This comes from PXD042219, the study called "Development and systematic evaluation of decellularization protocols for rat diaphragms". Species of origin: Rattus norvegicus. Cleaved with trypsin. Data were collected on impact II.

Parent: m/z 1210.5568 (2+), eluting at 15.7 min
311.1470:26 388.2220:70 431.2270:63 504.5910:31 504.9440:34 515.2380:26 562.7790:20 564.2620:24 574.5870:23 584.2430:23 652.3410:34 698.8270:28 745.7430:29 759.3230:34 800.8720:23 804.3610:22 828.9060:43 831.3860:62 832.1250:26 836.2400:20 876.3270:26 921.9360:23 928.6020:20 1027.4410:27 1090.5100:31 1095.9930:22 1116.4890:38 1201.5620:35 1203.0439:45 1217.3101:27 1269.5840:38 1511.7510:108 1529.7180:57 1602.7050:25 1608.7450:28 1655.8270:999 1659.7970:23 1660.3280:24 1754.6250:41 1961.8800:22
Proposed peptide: unassigned
Neutral mass: 2419.099 Da